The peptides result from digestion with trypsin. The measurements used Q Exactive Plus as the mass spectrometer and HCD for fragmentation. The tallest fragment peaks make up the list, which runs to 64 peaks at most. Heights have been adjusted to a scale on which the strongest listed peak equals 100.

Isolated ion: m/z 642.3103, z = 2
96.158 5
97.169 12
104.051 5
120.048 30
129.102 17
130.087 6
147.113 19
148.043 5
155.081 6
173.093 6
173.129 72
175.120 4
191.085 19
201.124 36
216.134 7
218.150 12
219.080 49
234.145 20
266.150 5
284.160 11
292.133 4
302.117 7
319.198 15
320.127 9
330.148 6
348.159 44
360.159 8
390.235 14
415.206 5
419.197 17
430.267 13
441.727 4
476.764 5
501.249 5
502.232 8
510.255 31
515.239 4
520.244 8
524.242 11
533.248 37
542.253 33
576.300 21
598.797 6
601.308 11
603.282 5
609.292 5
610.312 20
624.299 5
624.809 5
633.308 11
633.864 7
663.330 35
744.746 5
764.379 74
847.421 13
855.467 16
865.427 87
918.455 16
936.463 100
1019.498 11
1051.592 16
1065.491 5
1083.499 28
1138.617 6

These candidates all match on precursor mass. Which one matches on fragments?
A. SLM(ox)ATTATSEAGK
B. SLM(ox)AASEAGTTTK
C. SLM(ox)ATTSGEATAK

C, sequence SLM(ox)ATTSGEATAK. Number of matched b and y ions: 12 for A, 9 for B and 16 for C.

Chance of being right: 0.99
Ions assigned: 147.113 y1 | 218.150 y2 | 319.198 y3 | 390.235 y4 | 576.300 y6 | 663.330 y7 | 764.379 y8 | 865.427 y9 | 936.463 y10 | 1083.499 y11 | 542.253 y11++ | 598.797 y12++ | 201.124 b2 | 348.159 b3 | 419.197 b4 | 520.244 b5 | 129.102 y1-H2O | 130.087 y1-NH3 | 847.421 y9-H2O | 918.455 y10-H2O | 1019.498 y11-CH4SO | 1065.491 y11-H2O | 510.255 y11-CH4SO++ | 533.248 y11-H2O++ | 284.160 b3-CH4SO | 330.148 b3-H2O | 502.232 b5-H2O | 603.282 b6-H2O | 173.129 a2 | 610.312 precursor-CH4SO++ | 633.308 precursor-H2O++ | 155.081 internal AT-H2O | 173.093 internal AT | 191.085 internal M(ox)A-CO | 219.080 internal M(ox)A | 302.117 internal M(ox)AT-H2O | 320.127 internal M(ox)AT | 104.051 immonium M
Likely interfering peptide: LSGTRPATAPVSK, charge 2, m/z 642.87; its peaks: 234.145 y2 | 430.267 y4 | 855.467 b9 | 1051.592 b11 | 1138.617 b12